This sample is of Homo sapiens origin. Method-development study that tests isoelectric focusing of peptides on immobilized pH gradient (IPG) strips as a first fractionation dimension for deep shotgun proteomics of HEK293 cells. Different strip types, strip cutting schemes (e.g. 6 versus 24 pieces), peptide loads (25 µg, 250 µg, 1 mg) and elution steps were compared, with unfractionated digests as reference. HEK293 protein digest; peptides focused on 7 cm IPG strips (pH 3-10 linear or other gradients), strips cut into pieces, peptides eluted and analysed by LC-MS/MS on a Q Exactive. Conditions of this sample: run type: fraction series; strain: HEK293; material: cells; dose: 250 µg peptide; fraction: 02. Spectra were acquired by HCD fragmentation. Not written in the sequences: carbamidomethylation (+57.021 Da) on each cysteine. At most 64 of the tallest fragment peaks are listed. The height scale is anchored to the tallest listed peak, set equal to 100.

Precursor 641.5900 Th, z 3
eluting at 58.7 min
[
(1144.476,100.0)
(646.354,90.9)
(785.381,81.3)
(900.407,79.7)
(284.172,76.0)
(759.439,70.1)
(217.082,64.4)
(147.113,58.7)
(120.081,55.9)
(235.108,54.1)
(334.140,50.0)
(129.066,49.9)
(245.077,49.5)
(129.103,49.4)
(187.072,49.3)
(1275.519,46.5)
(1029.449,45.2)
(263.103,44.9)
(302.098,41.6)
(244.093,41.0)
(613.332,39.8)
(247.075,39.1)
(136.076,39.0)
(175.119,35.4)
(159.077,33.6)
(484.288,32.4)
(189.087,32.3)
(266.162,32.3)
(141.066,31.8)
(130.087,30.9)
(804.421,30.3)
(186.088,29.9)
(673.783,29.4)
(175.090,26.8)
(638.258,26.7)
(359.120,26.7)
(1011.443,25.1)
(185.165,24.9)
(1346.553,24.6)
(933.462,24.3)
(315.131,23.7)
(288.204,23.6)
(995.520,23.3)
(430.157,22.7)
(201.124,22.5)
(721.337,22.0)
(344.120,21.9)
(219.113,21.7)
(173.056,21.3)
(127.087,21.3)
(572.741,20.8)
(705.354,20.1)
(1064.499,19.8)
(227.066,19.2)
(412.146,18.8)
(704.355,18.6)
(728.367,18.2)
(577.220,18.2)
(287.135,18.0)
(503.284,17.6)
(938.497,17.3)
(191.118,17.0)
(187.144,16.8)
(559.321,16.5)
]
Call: AGGEDFAMDEDGDESIHK - fairly confident
Modifications: none
Monoisotopic mass: 1921.7636 Da
Explained intensity: 73%
Bonds covered: 15 of 17
From protein: RNA-binding protein 8A (RBM8A, Q9Y5S9)
Peak identities:
  120.081 immonium F
  129.066 b2
  129.103 y1-H2O
  130.087 y1-NH3
  147.113 y1
  159.077 int GE-CO
  173.056 int DG
  186.088 b3
  187.072 int GE
  189.087 int ES-CO
  191.118 int FA-CO
  201.124 int SI
  217.082 int ES
  219.113 int FA
  227.066 int ED-H2O
  235.108 int DF-CO
  244.093 int GGE
  245.077 int ED
  247.075 int MD
  263.103 int DF
  266.162 y2-H2O
  284.172 y2
  287.135 a4
  302.098 int GED
  315.131 b4
  334.140 int DFA
  359.120 int GGED
  412.146 b5-H2O
  430.157 b5
  484.288 y4
  572.741 y10²⁺
  577.220 b6
  613.332 y5
  638.258 y11²⁺
  673.783 y12²⁺
  728.367 y6
  785.381 y7
  900.407 y8
  1011.443 y9-H2O
  1029.449 y9
  1144.476 y10
  1275.519 y11
  1346.553 y12